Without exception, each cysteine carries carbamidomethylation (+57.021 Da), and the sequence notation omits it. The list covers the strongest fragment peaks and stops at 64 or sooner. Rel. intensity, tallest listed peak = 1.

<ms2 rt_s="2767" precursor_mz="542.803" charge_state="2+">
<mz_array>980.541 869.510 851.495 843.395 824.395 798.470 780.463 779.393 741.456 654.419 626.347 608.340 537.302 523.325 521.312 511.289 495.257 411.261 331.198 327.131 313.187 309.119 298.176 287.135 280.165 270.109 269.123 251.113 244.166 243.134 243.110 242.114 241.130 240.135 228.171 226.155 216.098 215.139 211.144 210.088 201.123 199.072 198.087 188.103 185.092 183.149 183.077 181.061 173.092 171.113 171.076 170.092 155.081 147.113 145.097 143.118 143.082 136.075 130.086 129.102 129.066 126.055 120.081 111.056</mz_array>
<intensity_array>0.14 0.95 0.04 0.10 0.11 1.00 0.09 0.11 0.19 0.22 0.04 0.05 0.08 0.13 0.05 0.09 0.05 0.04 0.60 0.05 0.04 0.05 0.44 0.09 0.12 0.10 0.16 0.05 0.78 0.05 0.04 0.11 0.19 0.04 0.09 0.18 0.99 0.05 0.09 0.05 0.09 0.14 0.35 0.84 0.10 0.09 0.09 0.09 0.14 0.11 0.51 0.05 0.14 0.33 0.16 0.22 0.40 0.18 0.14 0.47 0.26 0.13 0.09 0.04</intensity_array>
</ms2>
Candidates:
1. NTAGSLPLSPK (confidence 99%)
Calculated mass: 1083.5924 Da
Intensity explained: 73%
Backbone bonds with an ion: 7 of 10
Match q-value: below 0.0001
Observed mass: 1083.591 Da
Order taken from the database: N1-T2, L6-L8
Matched peaks:
y8 798.470
b2 216.098
y9 869.510
a2 188.103
y2 244.166
y3 331.198
y1-H2O 129.102
int SLP 298.176
b2-H2O 198.087
y1 147.113
int AG 129.066
y6 654.419
y7 741.456
y2-H2O 226.155
int TA-CO 145.097
b3-H2O 269.123
int TA 173.092
y1-NH3 130.086
b2-NH3 199.072
int TA-H2O 155.081
y5-H2O 523.325
int SLP-H2O 280.165
b3-NH3 270.109
int SP 185.092
int LP-CO 183.149
int LP 211.144
b3 287.135
y8-H2O 780.463
int SL 201.123
b4-NH3 327.131
y9-H2O 851.495
y3-H2O 313.187
int SLPL 411.261

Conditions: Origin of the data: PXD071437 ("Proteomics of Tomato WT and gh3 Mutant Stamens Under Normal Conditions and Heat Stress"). Sample: Solanum lycopersicum. Sample conditions: strain: Micro-Tom; material: stamens from 10 mm floral buds. The proteins were cleaved with trypsin. Mass spectrometer: Q Exactive.